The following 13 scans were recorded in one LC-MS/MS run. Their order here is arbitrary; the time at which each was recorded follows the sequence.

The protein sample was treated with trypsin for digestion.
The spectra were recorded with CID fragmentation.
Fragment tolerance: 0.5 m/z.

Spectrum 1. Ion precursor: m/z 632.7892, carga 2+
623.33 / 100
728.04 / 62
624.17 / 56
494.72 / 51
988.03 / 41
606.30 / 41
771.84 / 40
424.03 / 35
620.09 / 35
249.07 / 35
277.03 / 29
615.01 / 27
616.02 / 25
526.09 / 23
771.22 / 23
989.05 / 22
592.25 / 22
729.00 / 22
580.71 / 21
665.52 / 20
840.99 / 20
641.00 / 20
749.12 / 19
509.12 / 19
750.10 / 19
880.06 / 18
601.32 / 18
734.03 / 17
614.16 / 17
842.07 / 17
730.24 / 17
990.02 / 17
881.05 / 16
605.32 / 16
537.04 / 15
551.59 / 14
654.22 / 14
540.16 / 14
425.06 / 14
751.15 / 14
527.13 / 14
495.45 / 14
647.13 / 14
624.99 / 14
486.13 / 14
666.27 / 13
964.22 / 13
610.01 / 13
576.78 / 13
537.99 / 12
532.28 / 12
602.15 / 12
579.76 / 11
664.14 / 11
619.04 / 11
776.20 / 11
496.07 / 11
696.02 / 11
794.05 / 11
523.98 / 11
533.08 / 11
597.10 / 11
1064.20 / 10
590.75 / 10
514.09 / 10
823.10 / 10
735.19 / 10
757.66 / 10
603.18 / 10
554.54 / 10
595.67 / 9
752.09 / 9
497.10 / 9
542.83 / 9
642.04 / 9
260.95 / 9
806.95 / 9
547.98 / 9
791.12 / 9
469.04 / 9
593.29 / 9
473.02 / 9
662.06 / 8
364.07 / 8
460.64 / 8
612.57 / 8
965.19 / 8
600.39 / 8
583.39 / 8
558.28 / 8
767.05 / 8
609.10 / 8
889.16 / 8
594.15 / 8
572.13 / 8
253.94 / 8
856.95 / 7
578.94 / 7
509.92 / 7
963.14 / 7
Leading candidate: YIFLSDGM(+15.99)M(+15.99)R, very high, 99%
What each peak is: a2 at 249.07; b2 at 277.03; b3 at 424.03; b3 13C at 425.06; y3 at 469.04; y8++ at 494.72; a4 or y4-NH3 at 509.12; y4 at 526.09; b4 at 537.04; parent-H2O++ at 623.33; y5 at 641.00; y5 13C at 642.04; y6 at 728.04; y6 13C at 729.00; y7 at 840.99; y8 at 988.03; y8 13C at 989.05
Eluted at 45.1 min

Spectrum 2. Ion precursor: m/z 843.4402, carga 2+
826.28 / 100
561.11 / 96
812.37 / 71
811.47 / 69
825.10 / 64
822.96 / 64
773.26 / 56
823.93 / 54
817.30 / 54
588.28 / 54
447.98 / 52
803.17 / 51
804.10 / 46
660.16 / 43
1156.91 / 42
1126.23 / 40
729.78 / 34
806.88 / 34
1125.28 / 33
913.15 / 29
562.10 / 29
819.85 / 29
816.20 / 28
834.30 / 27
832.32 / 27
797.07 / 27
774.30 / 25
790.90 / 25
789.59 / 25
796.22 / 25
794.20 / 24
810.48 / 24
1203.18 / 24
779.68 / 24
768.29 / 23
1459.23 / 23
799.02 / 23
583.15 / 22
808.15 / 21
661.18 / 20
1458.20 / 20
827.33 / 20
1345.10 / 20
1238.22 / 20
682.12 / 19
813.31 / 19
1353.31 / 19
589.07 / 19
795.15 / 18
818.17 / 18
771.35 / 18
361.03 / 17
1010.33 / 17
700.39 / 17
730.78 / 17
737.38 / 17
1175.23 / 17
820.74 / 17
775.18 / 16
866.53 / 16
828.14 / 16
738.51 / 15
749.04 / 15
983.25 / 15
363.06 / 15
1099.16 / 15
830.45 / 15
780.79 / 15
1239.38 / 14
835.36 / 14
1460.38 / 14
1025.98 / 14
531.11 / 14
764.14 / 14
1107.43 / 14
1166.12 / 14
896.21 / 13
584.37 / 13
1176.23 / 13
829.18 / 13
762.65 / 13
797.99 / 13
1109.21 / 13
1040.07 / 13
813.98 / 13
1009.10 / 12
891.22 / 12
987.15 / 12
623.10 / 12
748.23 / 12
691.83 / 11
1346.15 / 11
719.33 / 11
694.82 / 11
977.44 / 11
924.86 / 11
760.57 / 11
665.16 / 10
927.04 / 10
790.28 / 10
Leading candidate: VQIEDDNVLVISGER, very high, 99%
What each peak is: y3 at 361.03; y4 at 447.98; y5 at 561.11; y5 13C at 562.10; y6 at 660.16; y6 13C at 661.18; b6-H2O at 682.12; y13++ at 729.78; y7 at 773.26; y7 13C at 774.30; b7-H2O at 796.22; parent-H2O++ at 834.30; b8-NH3 at 896.21; b8 at 913.15; b10-H2O at 1107.43; b10 at 1125.28
Eluted at 56.5 min

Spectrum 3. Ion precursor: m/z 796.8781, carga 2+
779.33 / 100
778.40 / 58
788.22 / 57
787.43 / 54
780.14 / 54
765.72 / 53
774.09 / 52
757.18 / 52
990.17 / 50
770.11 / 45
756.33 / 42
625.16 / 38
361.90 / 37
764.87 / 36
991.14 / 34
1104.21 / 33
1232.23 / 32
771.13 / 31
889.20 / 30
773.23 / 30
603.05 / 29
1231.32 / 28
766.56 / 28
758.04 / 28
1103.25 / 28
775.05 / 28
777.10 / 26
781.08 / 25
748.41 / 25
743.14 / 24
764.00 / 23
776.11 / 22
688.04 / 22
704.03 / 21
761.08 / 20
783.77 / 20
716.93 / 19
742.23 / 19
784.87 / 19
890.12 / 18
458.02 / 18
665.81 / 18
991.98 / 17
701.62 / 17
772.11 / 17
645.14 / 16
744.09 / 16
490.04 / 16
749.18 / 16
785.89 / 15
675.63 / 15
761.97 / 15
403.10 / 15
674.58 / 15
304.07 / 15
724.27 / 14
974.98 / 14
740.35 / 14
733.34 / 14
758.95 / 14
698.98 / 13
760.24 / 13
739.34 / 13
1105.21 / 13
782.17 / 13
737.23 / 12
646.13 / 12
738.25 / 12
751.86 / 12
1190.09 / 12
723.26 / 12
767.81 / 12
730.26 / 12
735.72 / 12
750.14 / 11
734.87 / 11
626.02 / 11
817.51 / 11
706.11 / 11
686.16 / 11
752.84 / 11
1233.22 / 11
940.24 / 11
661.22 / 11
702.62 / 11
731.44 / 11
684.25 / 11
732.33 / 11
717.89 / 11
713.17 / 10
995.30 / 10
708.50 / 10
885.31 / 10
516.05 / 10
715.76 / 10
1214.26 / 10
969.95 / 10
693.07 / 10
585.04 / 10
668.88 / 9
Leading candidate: M(+15.99)DVQLTDEELVER, very high, 99%
What each peak is: b3 at 361.90; y3 at 403.10; b4 at 490.04; y4 at 516.05; b5-H2O at 585.04; b5 at 603.05; y5 at 645.14; b6 at 704.03; y12++ at 723.26; y6 at 774.09; y6 13C at 775.05; parent-H2O++ at 787.43; y7 at 889.20; y7 13C at 890.12; y8 at 990.17; y8 13C at 991.14; y9 at 1103.25; y10 at 1231.32
Eluted at 46.8 min

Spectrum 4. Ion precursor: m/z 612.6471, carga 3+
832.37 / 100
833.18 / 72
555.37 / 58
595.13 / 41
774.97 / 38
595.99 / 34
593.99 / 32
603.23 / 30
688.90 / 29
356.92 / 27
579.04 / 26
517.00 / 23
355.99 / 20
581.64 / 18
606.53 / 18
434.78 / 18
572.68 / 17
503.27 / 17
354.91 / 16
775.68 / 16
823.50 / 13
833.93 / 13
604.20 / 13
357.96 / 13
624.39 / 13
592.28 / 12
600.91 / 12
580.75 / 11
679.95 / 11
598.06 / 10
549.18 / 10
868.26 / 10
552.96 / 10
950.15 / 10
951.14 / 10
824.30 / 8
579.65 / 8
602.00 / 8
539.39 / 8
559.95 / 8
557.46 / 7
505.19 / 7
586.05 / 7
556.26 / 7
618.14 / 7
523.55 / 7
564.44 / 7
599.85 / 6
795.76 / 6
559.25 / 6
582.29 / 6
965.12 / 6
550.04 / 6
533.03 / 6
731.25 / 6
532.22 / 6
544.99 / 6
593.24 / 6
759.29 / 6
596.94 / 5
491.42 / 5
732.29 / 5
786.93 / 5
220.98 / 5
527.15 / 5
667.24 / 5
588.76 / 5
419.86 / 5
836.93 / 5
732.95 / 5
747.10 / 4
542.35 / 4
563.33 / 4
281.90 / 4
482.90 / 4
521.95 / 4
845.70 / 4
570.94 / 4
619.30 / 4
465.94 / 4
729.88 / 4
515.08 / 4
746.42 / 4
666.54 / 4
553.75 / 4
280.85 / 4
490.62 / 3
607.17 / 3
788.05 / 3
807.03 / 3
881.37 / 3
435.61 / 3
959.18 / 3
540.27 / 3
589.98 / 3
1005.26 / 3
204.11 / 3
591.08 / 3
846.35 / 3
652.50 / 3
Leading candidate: TADGDEGGKHHLISATVK, very high, 99%
What each peak is: y8++ at 434.78; y9++ at 503.27; y15+++ at 517.00; y16+++ at 555.37; y17+++ at 579.04; b12-H2O++ at 600.91; y12++ at 624.39; y13-H2O++ at 679.95; y13++ at 688.90; y15++ at 774.97; y16-H2O++ at 823.50; y16++ at 832.37; y17++ or y8 at 868.26
Eluted at 20.6 min

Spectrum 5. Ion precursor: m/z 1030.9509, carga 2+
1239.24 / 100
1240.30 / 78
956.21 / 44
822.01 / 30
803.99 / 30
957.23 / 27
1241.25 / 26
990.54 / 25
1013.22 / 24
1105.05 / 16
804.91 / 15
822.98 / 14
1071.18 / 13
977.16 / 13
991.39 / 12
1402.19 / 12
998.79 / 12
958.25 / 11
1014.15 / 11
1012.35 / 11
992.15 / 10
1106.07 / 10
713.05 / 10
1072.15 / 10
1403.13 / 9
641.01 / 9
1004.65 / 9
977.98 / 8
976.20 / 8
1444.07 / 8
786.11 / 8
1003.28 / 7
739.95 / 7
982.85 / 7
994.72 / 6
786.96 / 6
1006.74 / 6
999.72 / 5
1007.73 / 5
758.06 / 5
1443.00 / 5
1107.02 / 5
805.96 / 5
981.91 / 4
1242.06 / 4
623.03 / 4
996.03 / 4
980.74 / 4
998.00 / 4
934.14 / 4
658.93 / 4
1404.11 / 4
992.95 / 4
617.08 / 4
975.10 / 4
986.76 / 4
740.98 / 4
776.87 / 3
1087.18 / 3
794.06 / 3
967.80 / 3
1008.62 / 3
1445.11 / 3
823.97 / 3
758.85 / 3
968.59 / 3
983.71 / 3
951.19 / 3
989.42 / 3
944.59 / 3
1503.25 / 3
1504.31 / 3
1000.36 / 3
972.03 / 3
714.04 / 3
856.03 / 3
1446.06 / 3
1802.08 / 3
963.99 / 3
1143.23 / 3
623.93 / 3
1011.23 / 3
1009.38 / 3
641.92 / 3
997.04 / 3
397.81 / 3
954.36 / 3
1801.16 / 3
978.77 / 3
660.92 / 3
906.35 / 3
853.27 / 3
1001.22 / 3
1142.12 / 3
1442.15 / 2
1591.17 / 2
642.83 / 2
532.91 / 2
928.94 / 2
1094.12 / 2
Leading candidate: YSM(+15.99)C(+57.02)TYPADPNQELDLK, very high, 99%
What each peak is: b3 at 397.81; y5 at 617.08; b5-H2O at 641.01; b5-H2O 13C at 641.92; b5 at 658.93; a6 at 794.06; b6-H2O at 803.99; b6-H2O 13C at 804.91; b6 at 822.01; b6 13C at 822.98; y8 at 956.21; y8 13C at 957.23; b8-H2O at 972.03; y9 at 1071.18; y9 13C at 1072.15; b9-H2O at 1087.18; b9 at 1105.05; b9 13C at 1106.07; y11 at 1239.24; y11 13C at 1240.30; y12 at 1402.19; y12 13C at 1403.13
Eluted at 48.1 min

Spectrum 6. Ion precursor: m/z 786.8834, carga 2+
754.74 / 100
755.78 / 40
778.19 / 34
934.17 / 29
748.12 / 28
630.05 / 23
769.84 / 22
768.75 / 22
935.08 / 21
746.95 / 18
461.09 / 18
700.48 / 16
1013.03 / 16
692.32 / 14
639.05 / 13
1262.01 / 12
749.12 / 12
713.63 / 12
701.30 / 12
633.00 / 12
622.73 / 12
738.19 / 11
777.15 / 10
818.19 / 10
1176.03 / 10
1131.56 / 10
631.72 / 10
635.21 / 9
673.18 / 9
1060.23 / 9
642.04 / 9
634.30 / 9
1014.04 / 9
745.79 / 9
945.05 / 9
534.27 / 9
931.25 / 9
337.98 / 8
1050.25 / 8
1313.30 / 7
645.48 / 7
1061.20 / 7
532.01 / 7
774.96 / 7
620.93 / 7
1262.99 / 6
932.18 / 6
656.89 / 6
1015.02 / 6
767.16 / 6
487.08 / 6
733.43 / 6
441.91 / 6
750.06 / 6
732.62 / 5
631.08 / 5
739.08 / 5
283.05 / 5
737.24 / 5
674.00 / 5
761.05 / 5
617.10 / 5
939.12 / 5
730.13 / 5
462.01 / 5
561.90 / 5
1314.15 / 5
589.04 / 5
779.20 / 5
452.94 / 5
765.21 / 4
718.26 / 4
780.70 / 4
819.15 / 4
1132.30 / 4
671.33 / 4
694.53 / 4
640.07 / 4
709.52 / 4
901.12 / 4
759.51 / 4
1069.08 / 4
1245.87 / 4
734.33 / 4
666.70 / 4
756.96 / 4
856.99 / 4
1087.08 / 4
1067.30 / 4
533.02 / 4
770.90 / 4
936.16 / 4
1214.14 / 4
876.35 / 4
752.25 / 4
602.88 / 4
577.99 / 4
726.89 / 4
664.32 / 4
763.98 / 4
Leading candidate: (+42.01)-M(+15.99)DHAELTTEQVLK, very high, 99%
What each peak is: b5 at 642.04; y12++ at 692.32; y6-NH3 at 700.48; b6-H2O at 737.24; parent-H2O++ at 778.19; y10 at 1131.56
Eluted at 42.6 min

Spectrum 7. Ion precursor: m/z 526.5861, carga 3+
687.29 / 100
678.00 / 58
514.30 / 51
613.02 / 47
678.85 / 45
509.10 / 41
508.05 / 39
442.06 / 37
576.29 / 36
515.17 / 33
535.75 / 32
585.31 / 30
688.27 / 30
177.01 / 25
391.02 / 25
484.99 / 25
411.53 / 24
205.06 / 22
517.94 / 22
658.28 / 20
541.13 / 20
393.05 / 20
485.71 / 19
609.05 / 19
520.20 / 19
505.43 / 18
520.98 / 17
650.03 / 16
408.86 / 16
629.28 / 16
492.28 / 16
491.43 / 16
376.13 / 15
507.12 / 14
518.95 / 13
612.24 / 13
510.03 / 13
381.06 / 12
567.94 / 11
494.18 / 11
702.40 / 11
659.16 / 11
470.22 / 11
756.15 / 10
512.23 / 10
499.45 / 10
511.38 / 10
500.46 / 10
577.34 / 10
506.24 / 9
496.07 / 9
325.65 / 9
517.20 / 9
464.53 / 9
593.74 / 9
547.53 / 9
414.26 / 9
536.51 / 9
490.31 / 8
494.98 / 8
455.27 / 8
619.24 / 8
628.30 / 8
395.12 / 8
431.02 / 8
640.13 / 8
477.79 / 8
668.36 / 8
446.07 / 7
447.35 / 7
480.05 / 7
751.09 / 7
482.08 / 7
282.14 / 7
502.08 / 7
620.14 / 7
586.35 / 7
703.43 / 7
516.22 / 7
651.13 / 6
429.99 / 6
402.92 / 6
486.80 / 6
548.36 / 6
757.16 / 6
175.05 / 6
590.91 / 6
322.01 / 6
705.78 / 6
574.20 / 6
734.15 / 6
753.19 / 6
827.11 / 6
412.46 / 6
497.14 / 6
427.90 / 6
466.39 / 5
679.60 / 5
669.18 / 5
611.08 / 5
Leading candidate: GFGFVTFATEQAM(+15.99)R, very high, 99%
What each peak is: y1 at 175.05; a2 at 177.01; b2 or b4++ at 205.06; y2 at 322.01; b4-H2O at 391.02; y3 at 393.05; y7++ at 411.53; b8++ at 414.26; b9++ at 464.53; y8++ at 484.99; b5 at 508.05; y9++ at 535.75; y10++ at 585.31; b6 at 609.05; y5 at 650.03; y5 13C at 651.13; y12++ at 687.29; b13++ at 702.40; y6 at 751.09; b7 at 756.15; b7 13C at 757.16
Eluted at 64.6 min

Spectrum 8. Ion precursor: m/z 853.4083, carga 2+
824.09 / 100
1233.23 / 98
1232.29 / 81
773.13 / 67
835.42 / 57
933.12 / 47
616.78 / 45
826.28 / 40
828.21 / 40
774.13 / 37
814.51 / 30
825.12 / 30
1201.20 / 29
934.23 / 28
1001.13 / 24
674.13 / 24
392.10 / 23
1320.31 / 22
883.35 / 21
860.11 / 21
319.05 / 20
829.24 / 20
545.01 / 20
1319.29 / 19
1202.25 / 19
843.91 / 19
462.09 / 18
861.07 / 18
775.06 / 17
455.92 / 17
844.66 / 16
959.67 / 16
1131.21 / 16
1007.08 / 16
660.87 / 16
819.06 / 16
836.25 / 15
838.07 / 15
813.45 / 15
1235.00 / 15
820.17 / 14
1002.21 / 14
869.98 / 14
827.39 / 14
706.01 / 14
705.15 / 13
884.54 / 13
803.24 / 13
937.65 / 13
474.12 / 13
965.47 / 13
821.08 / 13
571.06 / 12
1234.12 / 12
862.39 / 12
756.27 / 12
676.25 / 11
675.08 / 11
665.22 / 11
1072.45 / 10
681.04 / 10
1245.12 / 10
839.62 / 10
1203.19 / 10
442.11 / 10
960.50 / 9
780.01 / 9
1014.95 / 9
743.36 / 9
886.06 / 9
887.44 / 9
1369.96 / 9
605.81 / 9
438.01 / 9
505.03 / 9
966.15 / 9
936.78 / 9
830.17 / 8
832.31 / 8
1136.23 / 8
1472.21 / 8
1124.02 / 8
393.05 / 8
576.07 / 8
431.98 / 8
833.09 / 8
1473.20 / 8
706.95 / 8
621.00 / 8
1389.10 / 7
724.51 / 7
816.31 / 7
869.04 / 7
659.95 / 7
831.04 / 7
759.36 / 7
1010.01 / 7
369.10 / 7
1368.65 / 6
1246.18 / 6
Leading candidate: EGAESPQFWELLGDK, very high, 99%
What each peak is: y3 at 319.05; b4-H2O at 369.10; y4 at 431.98; b5-H2O at 455.92; y5 at 545.01; b6 at 571.06; y10++ at 616.78; y11++ at 659.95; y6 at 674.13; y6 13C at 675.08; b7-H2O at 681.04; y12++ at 724.51; b8-H2O at 828.21; b8-H2O 13C at 829.24; y7 at 860.11; y8 at 1007.08; y10 at 1232.29; y11 at 1319.29
Eluted at 71.8 min

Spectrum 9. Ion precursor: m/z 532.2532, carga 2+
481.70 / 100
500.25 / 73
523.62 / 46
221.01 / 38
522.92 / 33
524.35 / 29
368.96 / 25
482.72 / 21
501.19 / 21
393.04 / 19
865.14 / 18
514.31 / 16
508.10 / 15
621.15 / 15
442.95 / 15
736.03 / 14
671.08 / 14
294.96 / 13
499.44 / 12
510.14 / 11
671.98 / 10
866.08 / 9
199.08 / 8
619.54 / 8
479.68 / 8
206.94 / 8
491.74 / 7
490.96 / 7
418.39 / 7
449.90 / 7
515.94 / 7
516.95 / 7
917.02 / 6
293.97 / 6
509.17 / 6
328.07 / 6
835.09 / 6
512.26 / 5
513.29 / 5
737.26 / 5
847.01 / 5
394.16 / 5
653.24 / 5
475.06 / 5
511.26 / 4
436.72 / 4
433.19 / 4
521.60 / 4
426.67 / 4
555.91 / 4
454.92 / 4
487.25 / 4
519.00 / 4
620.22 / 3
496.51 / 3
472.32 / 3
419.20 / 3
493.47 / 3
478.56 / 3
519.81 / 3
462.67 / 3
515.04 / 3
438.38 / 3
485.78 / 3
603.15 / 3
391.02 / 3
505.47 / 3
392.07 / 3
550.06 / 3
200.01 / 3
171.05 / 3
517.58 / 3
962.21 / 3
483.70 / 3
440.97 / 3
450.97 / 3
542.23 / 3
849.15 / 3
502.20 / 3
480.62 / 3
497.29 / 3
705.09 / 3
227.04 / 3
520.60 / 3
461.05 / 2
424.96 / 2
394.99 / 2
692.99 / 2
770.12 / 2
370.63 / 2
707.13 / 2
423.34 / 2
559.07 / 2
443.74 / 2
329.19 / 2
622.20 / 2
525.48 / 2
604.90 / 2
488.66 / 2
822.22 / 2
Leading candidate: TPEDLDVM(+15.99)K, very high, 99%
What each peak is: b2 at 199.08; y2 at 293.97; b3 at 328.07; y3 at 393.04; y3 13C at 394.16; b4-H2O at 424.96; b4 at 442.95; y8++ at 481.70; y4 at 508.10; y4 13C at 509.17; parent-H2O++ at 522.92; y5-H2O at 603.15; y5 at 621.15; y5 13C at 622.20; b6 at 671.08; b7 at 770.12; y7 at 865.14; y7 13C at 866.08; y8 at 962.21
Eluted at 26.4 min

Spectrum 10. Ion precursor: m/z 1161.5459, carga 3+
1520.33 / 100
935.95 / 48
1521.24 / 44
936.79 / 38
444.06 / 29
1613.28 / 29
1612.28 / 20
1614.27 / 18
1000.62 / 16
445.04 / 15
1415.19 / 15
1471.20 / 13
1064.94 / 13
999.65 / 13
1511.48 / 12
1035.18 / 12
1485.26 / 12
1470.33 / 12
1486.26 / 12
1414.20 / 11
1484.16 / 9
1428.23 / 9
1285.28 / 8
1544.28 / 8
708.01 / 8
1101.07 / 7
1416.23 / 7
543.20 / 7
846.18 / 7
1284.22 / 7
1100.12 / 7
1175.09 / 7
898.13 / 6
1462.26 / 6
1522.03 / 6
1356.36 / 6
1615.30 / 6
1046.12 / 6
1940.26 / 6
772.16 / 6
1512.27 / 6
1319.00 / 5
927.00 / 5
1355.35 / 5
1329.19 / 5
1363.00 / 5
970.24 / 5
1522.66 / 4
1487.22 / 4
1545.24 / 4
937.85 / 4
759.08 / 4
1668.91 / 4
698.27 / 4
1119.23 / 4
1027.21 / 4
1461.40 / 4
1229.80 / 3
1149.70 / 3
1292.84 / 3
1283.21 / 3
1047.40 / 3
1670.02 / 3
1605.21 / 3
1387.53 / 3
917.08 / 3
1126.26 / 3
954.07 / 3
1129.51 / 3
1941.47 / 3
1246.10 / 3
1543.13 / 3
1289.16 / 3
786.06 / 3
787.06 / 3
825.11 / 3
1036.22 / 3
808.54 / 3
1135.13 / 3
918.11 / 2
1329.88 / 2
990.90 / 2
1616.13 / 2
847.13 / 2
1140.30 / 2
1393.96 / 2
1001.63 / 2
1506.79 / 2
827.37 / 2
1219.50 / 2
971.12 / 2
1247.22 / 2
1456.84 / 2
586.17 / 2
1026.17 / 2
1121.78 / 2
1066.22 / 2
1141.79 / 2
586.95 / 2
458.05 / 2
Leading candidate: AVVEEAVEAKEEAEQPTEEPAAEEASSEVPAEK, very high, 99%
What each peak is: y4 at 444.06; y7 at 759.08; b9 at 898.13; y9 at 917.08; y18++ at 935.95; b18++ at 970.24; y19++ at 999.65; b10 at 1026.17; b19++ at 1035.18; y10 at 1046.12; y11 at 1175.09; y12 at 1246.10; y12 13C at 1247.22; b24++ at 1283.21; y24++ at 1292.84; b13 at 1355.35; y14 at 1414.20; b28++ at 1470.33; b29-NH3++ or b29-H2O++ at 1511.48; b29++ at 1520.33; b15 at 1612.28
Eluted at 48.3 min

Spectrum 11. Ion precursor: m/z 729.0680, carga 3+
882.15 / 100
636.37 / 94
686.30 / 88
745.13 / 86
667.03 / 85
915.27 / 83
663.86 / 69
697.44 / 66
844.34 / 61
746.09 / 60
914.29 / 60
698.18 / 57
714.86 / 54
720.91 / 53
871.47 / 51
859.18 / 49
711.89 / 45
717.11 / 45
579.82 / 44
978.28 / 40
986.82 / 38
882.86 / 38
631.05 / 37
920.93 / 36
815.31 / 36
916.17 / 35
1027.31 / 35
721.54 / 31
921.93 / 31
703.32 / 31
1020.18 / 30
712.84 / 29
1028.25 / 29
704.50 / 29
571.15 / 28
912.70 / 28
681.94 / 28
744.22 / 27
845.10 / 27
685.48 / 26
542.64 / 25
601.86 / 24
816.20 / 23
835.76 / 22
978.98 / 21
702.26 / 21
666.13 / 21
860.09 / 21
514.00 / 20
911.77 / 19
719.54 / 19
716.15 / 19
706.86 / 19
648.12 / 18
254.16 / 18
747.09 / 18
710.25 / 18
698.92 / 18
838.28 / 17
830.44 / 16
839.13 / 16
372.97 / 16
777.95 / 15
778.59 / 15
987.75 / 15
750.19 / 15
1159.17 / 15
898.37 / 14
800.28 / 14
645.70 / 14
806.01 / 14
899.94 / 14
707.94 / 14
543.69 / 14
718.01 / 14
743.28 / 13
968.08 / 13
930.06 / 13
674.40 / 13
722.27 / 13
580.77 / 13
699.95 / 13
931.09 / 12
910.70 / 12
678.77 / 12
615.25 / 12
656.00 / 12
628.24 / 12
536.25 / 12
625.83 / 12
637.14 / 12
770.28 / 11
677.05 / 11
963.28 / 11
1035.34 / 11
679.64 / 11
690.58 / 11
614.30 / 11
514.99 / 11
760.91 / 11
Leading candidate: IVAAYLLAVLGGNANPSADDLK, very high, 99%
What each peak is: y12++ at 579.82; b13++ at 628.24; b6 or y6-NH3 at 631.05; y13++ at 636.37; y6 at 648.12; b14++ at 663.86; b15-H2O++ at 711.89; b15++ at 720.91; y15++ at 721.54; b7 at 744.22; y7 at 745.13; y16++ at 777.95; b8 at 815.31; b8 13C at 816.20; y8 at 859.18; y8 13C at 860.09; b9 at 914.29; b20++ at 963.28; y20++ at 986.82; b21++ at 1020.18
Eluted at 86.4 min

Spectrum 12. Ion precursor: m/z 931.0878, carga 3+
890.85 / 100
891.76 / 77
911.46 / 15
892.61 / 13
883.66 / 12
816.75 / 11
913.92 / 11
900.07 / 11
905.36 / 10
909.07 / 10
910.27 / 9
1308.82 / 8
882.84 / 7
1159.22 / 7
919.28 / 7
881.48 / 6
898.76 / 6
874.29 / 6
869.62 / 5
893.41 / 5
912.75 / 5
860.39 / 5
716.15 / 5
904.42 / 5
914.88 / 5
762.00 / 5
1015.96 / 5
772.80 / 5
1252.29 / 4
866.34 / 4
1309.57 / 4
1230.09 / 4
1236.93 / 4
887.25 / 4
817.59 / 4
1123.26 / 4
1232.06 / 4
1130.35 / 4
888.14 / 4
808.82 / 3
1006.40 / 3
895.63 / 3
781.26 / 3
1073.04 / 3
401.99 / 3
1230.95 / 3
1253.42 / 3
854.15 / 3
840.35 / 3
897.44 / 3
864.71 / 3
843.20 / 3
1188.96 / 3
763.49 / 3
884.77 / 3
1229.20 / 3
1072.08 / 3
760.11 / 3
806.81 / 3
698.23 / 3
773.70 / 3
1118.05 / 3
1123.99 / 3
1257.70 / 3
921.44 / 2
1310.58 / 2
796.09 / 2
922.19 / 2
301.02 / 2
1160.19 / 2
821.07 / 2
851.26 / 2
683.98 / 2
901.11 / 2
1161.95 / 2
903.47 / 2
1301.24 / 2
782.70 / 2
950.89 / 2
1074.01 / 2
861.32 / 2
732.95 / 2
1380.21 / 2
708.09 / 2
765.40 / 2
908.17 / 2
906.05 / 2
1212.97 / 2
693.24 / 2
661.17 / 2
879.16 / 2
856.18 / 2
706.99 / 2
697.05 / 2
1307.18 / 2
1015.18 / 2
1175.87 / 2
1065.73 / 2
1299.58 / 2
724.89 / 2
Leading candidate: YITDEM(+15.99)LHAAAESLASYM(+15.99)TDEEIR, very high, 99%
What each peak is: y5 at 661.17; b15++ at 816.75; y7 at 909.07; y9 at 1159.22; y9 13C at 1160.19
Eluted at 67.6 min

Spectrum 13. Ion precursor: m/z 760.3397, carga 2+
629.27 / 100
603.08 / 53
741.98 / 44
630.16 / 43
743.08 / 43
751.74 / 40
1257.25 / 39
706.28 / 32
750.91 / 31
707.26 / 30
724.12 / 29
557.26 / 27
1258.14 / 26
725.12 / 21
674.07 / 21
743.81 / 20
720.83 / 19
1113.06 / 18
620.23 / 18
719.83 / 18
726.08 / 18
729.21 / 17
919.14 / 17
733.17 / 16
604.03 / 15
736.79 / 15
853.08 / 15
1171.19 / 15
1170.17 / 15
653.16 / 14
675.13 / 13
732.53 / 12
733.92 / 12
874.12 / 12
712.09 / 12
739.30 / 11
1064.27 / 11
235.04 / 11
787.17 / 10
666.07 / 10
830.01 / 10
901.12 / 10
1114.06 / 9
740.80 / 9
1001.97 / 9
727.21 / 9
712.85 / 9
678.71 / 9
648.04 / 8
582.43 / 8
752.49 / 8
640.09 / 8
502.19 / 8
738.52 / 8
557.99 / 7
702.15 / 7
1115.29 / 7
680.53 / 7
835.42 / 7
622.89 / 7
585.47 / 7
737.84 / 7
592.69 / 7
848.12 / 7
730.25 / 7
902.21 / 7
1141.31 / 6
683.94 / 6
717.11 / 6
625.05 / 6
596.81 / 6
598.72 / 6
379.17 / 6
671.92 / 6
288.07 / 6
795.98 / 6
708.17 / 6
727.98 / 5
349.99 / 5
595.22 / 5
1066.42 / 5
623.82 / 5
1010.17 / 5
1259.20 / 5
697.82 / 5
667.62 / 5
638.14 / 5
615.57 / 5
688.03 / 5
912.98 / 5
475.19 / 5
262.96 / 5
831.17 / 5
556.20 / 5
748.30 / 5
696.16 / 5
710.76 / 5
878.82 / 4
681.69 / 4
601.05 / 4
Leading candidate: YVSGPYETEDGFR, very high, 99%
What each peak is: a2 at 235.04; b2 at 262.96; b3 at 349.99; y9++ at 557.26; y5 at 622.89; y11++ at 629.27; y12++ at 678.71; y6 at 724.12; parent-H2O++ at 750.91; y7 at 853.08; b10 at 1141.31; y10 at 1170.17; y11 at 1257.25; y11 13C at 1258.14
Eluted at 41.0 min